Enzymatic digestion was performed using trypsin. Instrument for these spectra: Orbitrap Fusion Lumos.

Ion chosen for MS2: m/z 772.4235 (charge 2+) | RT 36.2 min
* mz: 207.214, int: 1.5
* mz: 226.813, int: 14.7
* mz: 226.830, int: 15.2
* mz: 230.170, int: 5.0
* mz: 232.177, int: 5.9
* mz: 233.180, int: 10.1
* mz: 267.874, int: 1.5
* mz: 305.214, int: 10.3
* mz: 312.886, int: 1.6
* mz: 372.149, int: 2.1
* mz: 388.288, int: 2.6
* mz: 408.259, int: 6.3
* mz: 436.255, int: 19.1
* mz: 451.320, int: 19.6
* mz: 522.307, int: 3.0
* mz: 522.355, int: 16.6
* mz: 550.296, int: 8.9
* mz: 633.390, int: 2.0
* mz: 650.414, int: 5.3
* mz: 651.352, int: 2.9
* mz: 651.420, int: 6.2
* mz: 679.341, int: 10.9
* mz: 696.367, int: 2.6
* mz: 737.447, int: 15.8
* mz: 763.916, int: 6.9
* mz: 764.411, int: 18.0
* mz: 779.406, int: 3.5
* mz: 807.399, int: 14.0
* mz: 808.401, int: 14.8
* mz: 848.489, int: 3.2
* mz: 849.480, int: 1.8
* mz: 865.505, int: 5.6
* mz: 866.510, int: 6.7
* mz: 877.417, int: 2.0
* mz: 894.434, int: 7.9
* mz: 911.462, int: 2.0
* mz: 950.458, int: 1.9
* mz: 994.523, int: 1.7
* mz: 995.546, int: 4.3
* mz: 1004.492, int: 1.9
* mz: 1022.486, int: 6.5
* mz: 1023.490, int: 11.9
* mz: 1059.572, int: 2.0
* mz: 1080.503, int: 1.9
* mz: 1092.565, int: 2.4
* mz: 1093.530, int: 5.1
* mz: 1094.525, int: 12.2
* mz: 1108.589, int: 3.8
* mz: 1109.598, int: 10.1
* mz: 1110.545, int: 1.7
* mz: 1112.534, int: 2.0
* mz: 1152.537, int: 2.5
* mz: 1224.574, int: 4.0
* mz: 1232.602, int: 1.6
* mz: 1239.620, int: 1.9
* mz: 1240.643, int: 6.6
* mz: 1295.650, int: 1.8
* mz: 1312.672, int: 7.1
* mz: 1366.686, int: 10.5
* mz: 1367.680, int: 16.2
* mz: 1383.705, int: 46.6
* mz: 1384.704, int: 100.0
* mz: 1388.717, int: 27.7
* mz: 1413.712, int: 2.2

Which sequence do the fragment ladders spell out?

Precursor at m/z 772.4235 and 2+, hence neutral mass 1542.832 Da.

In the y series, reading runs from the C-terminus and begins at water plus a proton (19.018):
y1 451.320: +432.302 = K(+304.21)
y2 522.355: +71.035 = A
y3 650.414: +128.059 = Q
y4 737.447: +87.033 = S
y5 865.505: +128.058 = Q
y7 1108.589: +243.084 = possibly D + Q, or E + N, or G + W (order not shown)
From the end of the y ladder to the whole peptide (MH+): 435.25 = M with the terminal +304.21

b series, read from the N-terminus, starting from a proton (1.007):
b1 436.255: +435.248 = M with the terminal +304.21
b2 550.296: +114.041 = N
b3 679.341: +129.045 = E
b4 807.399: +128.058 = Q
b5 894.434: +87.035 = S
b6 1022.486: +128.052 = Q
b7 1093.530: +71.044 = A
Step from the final b ion to the whole peptide (MH+ - H2O): 432.30 = K(+304.21)

Peptide match (tmtpro)-MNEQSQAK(tmtpro); calc. mass 1542.832 Da.

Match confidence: 0.99
Matched peaks: 451.320: y1 +K(tmtpro), 522.355: y2 +A, 650.414: y3 +Q, 737.447: y4 +S, 865.505: y5 +Q, 1108.589: y7 +NE, 436.255: b1 +(tmtpro)-M, 550.296: b2 +N, 679.341: b3 +E, 807.399: b4 +Q, 894.434: b5 +S, 1022.486: b6 +Q, 1093.530: b7 +A, 633.390: y3-NH3, 408.259: a1, 522.307: a2, 779.406: a4, 763.916: precursor-NH3²⁺, 372.149: int. NEQ, 305.214: whole tag